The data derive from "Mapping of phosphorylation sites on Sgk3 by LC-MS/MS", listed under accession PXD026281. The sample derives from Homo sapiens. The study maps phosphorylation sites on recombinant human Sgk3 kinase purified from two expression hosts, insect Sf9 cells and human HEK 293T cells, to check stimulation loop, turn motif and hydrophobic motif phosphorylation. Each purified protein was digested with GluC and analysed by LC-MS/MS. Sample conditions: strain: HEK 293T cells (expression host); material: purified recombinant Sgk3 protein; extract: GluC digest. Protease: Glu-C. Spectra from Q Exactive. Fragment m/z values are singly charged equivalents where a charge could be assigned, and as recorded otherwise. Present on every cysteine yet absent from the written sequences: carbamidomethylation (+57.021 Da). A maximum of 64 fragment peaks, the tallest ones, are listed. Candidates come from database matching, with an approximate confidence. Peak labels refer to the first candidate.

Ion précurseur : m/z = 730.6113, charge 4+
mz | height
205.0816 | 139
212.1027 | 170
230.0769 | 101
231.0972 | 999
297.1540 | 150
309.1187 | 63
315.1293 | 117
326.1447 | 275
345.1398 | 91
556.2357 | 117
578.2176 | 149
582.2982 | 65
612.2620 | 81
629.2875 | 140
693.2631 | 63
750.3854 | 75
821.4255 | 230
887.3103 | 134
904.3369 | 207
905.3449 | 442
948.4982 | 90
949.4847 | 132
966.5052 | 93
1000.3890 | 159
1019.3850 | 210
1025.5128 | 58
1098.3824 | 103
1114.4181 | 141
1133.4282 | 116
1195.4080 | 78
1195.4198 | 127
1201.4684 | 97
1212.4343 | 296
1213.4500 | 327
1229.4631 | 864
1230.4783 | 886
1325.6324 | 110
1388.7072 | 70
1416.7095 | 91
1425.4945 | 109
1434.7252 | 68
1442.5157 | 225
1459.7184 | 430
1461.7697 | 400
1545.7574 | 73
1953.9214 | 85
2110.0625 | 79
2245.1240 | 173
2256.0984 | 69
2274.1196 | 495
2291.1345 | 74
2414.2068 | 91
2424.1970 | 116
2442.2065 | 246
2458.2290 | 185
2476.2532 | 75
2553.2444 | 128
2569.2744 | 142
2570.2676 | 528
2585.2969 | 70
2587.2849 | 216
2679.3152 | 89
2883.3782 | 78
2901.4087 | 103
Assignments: 205.0816 is y2, 629.2875 is y6, 1953.9214 is y17, 966.5052 is b9, 1434.7252 is b13, 2291.1345 is b20, 2587.2849 is b23, 315.1293 is y3-H2O, 612.2620 is y6-NH3, 582.2982 is b5-NH3, 750.3854 is b7-NH3, 821.4255 is b8-NH3, 948.4982 is b9-H2O, 949.4847 is b9-NH3, 1416.7095 is b13-H2O, 1545.7574 is b14-NH3, 2110.0625 is b19-H2O, 2274.1196 is b20-NH3, 2442.2065 is b22-NH3, 2569.2744 is b23-H2O, 2570.2676 is b23-NH3, 297.1540 is internal AQP
Matches:
- QNVTRPAAQPSFHQAQKTHYPAQQGE: low